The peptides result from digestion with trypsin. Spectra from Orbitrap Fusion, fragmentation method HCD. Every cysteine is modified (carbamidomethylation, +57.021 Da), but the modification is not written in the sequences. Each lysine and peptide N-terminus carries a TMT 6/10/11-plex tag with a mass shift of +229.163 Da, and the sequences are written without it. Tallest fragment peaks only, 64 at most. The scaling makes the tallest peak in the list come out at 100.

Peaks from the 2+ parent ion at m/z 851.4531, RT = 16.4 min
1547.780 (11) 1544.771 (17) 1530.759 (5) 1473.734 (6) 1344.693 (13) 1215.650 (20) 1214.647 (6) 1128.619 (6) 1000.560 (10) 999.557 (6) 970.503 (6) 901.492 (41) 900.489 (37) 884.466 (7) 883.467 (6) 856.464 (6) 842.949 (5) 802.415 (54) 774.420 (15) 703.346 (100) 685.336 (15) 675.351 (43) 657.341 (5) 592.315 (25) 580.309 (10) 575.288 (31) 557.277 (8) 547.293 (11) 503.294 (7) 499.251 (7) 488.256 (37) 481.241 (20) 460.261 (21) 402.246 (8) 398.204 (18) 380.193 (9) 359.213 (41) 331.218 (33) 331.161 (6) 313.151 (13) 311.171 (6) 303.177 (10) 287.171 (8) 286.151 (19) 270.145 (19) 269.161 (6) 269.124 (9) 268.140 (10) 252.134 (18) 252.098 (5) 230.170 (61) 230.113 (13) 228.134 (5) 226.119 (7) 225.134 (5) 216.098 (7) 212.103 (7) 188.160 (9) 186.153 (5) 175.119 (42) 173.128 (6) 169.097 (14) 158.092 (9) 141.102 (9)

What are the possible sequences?
EESQVPATQTVQR (confidence 0.99)

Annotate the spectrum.
703.346 b4; 230.170 cleaved tag; 802.415 b5; 675.351 a4; 175.119 y1; 359.213 b1; 901.492 y8 iso1; 488.256 b2; 900.489 y8; 331.218 a1; 575.288 b3; 460.261 a2; 286.151 y2-NH3; 270.145 internal PAT; 398.204 internal PATQ; 252.134 internal PAT-H2O; 774.420 a5; 685.336 b4-H2O; 169.097 internal PA; 313.151 internal TQT-H2O; 230.113 internal TQ; 547.293 a3; 303.177 y2; 141.102 internal PA-CO; 158.092 y1-NH3; 557.277 b3-H2O; 402.246 y3; 499.251 internal PATQT; 216.098 internal SQ; 212.103 internal TQ-H2O; 503.294 y4; 884.466 y8-NH3 iso1; 970.503 b7; 883.467 y8-NH3; 999.557 y9; 1214.647 y11; 331.161 internal TQT; 228.134 internal QV

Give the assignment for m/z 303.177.
The ion y2 gives the peak at m/z 303.177; it corresponds to the last 2 residues (QR), charge 1+.

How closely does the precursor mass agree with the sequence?
theoretical_mz=851.4521; error=+1.2 ppm.

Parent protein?
A-kinase anchor protein 12 (Akap12, Q5QD51), residues 1031 to 1043.